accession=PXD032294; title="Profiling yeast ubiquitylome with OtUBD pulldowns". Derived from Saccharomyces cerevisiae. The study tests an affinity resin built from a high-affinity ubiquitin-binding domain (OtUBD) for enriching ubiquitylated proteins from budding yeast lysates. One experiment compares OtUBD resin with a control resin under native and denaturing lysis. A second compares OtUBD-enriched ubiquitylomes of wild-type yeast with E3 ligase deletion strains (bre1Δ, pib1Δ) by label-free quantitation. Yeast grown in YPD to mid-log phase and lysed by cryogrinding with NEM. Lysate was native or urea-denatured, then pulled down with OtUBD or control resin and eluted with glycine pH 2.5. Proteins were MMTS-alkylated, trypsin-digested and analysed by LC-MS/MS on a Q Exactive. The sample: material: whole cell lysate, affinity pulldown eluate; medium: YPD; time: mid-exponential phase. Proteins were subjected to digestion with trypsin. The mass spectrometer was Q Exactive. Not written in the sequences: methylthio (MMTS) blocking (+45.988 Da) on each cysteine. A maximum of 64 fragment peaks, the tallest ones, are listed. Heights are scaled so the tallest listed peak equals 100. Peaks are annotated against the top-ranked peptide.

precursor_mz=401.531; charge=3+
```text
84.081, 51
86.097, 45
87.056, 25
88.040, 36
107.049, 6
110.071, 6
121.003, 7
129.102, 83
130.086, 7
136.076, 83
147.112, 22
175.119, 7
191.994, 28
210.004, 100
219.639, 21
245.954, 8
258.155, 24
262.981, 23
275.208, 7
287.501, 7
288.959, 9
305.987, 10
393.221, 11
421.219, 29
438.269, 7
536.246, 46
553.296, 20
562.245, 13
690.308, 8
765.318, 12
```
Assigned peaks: y1 +K 147.11, y2 +K 275.21, y3 +Y 438.27, y3^2 219.64, y4 +D 553.30, b2 +RT 258.16, b3 +Y 421.22, b4 +D 536.25, b6 +ND 765.32, y1-H2O 129.10, y1-NH3 130.09, a3 393.22, imm(K-NH3) 84.08, imm(N) 87.06, imm(D) 88.04, imm(Y) 136.08
Assignment: RTYDNDYKK
Certainty: 0.99
Elemental formula: C52H79N15O18; Calculated monoisotopic mass: 1201.5728 Da; Intensity explained: 64%; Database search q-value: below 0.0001; From protein: Oligopeptide transporter 1 (OPT1, P40897); Location: 775-783; Taxon: Saccharomyces cerevisiae